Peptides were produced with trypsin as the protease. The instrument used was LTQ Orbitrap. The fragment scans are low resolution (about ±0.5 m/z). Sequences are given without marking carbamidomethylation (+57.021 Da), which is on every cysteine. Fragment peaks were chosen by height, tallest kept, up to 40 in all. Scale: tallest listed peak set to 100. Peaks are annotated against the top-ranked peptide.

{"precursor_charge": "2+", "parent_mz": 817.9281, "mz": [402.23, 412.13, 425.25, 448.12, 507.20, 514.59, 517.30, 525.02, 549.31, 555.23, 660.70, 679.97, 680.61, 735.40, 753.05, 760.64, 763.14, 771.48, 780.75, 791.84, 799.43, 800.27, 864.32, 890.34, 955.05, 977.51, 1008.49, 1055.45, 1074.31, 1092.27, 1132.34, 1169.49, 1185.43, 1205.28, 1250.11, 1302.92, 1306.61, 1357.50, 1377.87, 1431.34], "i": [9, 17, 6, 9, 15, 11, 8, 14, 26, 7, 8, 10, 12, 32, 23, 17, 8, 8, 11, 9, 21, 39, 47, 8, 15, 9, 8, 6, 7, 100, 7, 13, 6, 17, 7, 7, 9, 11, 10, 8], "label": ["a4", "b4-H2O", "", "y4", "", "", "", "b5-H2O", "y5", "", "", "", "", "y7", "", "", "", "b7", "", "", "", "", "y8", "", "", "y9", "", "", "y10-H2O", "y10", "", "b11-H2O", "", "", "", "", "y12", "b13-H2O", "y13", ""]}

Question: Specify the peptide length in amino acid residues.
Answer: It contains 15 residues.

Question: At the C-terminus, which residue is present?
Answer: K = lysine.

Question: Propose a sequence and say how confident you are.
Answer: EQATIDLESVTTSLK 99%

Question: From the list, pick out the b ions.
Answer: b7.

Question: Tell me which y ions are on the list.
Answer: y4, y5, y7, y8, y9, y10, y12 and y13.